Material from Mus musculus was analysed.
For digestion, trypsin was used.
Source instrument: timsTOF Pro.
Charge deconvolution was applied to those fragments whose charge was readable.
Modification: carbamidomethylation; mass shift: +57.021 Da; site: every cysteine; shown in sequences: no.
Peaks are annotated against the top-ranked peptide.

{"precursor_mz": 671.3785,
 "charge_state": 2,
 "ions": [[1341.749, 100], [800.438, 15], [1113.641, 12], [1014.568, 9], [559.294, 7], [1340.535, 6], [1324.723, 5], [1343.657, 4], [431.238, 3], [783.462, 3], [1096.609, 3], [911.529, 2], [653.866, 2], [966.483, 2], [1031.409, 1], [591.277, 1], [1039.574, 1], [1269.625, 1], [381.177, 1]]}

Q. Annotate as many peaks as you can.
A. y3 (431.238); y4 (559.294); b6 (783.462); y6 (800.438); b7 (911.529); y7 (1014.568); b8 (1039.574); y8-NH3 (1096.609); y8 (1113.641); parent (1341.749)

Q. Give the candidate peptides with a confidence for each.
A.
  VEVK(+86.04)QLQQQR, probability 90%

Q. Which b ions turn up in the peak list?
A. b6, b7 and b8.